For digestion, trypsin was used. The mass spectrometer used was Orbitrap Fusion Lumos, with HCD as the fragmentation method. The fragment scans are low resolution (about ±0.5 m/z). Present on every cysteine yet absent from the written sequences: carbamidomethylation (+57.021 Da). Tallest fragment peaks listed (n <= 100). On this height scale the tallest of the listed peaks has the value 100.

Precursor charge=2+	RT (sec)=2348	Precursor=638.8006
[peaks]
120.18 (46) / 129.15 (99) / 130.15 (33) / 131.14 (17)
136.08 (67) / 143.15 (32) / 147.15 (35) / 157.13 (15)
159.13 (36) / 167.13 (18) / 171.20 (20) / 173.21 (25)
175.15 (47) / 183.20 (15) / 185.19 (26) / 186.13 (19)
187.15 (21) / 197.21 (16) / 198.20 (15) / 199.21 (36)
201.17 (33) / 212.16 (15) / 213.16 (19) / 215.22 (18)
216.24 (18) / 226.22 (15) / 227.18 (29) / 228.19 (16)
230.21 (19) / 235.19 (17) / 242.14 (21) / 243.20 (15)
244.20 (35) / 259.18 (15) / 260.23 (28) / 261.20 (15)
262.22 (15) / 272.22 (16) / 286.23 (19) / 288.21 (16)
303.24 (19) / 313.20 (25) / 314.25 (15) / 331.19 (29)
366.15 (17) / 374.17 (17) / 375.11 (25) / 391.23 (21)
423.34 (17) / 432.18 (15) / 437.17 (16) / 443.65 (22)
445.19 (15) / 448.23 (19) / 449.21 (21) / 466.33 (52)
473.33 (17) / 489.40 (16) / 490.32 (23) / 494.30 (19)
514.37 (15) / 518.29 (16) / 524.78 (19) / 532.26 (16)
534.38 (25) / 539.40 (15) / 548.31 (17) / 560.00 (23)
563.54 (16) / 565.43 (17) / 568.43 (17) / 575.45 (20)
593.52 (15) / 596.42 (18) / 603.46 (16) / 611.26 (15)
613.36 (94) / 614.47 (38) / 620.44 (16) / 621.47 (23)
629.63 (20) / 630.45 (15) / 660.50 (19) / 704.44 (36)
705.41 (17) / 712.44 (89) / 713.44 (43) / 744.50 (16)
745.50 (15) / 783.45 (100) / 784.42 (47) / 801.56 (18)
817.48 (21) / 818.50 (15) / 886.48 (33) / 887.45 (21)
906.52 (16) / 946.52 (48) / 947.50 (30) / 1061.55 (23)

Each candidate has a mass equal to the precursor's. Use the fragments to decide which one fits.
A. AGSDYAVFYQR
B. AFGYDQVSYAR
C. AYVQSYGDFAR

Selected: A, AGSDYAVFYQR. Number of matched b and y ions: 15 for A, 2 for B and 5 for C.

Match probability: 99%
Interpreted peaks: imm F (120.18); b_2 (129.15); imm Y (136.08); y_1-18 (157.13); y_1 (175.15); b_3 (216.24); y_2-17 (286.23); y_2 (303.24); b_4-18 (313.20); b_4 (331.19); y_3 (466.33); b_5 (494.30); y_10^2 (603.46); y_4 (613.36); y_4 iso1 (614.47); y_5 (712.44); y_5 iso1 (713.44); y_6 (783.45); y_6 iso1 (784.42); y_7 (946.52); y_7 iso1 (947.50); y_8 (1061.55)